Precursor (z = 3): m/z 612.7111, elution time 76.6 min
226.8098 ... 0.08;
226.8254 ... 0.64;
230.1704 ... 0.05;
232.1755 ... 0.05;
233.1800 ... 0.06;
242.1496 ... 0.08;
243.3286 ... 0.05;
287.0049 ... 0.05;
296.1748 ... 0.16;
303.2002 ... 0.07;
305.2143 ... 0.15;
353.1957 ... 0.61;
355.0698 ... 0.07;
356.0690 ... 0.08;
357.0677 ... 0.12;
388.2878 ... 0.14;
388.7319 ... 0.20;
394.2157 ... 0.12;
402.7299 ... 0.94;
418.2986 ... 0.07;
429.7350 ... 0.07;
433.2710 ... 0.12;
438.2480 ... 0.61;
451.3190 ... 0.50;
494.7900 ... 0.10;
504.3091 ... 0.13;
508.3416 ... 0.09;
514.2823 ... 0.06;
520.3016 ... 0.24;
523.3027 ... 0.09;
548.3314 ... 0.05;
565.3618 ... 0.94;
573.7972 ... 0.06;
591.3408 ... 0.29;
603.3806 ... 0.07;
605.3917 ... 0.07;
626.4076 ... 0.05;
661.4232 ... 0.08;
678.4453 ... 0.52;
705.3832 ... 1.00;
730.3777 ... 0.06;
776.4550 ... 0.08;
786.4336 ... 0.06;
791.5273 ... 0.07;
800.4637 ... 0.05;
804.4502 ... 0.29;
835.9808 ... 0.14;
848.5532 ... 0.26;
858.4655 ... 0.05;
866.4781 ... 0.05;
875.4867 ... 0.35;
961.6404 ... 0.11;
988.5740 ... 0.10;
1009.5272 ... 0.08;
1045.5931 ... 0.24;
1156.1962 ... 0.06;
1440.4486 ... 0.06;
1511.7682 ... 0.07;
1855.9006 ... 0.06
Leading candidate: [TMTpro]-SQANVALGLLNK[TMTpro]
Reliability: 98%
PTMs: a TMTpro tag on the N-terminus and a TMTpro tag on K12
Molecular formula: C69[13C]14H144N18[15N]4O23
Precursor error: -0.6 ppm
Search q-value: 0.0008
Source protein: Flagellin (flaA, Q6MQQ2)
Location: 267-278
Species: Bdellovibrio bacteriovorus
Residues the ladder does not order: S1-Q2
Identified fragments:
226.8098 ... 0.08 = none;
226.8254 ... 0.64 = none;
230.1704 ... 0.05 = none;
232.1755 ... 0.05 = none;
233.1800 ... 0.06 = none;
242.1496 ... 0.08 = int. ALG;
243.3286 ... 0.05 = none;
287.0049 ... 0.05 = none;
296.1748 ... 0.16 = none;
303.2002 ... 0.07 = none;
305.2143 ... 0.15 = cleaved tag;
353.1957 ... 0.61 = none;
355.0698 ... 0.07 = none;
356.0690 ... 0.08 = none;
357.0677 ... 0.12 = none;
388.2878 ... 0.14 = none;
388.7319 ... 0.20 = none;
394.2157 ... 0.12 = none;
402.7299 ... 0.94 = none;
418.2986 ... 0.07 = none;
429.7350 ... 0.07 = none;
433.2710 ... 0.12 = none;
438.2480 ... 0.61 = none;
451.3190 ... 0.50 = y1;
494.7900 ... 0.10 = none;
504.3091 ... 0.13 = none;
508.3416 ... 0.09 = none;
514.2823 ... 0.06 = none;
520.3016 ... 0.24 = b2;
523.3027 ... 0.09 = none;
548.3314 ... 0.05 = y2-NH3;
565.3618 ... 0.94 = y2;
573.7972 ... 0.06 = none;
591.3408 ... 0.29 = b3;
603.3806 ... 0.07 = none;
605.3917 ... 0.07 = none;
626.4076 ... 0.05 = none;
661.4232 ... 0.08 = y3-NH3;
678.4453 ... 0.52 = y3;
705.3832 ... 1.00 = b4;
730.3777 ... 0.06 = none;
776.4550 ... 0.08 = a5;
786.4336 ... 0.06 = b5-H2O;
791.5273 ... 0.07 = y4;
800.4637 ... 0.05 = none;
804.4502 ... 0.29 = b5;
835.9808 ... 0.14 = none;
848.5532 ... 0.26 = y5;
858.4655 ... 0.05 = b6-NH3;
866.4781 ... 0.05 = none;
875.4867 ... 0.35 = b6;
961.6404 ... 0.11 = y6;
988.5740 ... 0.10 = b7;
1009.5272 ... 0.08 = none;
1045.5931 ... 0.24 = b8;
1156.1962 ... 0.06 = none;
1440.4486 ... 0.06 = none;
1511.7682 ... 0.07 = none;
1855.9006 ... 0.06 = none

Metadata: Cleaved with trypsin. MS used: Orbitrap Fusion Lumos.